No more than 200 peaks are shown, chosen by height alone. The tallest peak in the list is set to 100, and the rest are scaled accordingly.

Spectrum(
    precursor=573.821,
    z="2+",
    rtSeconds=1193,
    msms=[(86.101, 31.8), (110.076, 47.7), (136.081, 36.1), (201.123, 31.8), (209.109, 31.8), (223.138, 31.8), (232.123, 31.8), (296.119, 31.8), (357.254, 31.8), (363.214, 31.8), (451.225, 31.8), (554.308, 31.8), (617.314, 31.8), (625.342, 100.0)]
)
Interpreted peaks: 201.123 (b2), 554.308 (y4), 625.342 (y5)
Candidate: ISAHLAHEIR [90%]
Modified residues: none | Formula: C50H83N17O14 | Calculated monoisotopic mass: 1145.6305 Da | Bonds covered: 3 of 9 | Protein match: Sensor histidine kinase FlgS (flgS, O25026) | Taxon: Helicobacter pylori | Precursor neutral mass: 1145.627 Da | Order taken from the database: I1-S2, A3-L5, H7-R10

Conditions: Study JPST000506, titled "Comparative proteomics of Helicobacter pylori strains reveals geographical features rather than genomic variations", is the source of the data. Sample conditions: organism: Helicobacter pylori. Enzymatic digestion was performed using trypsin.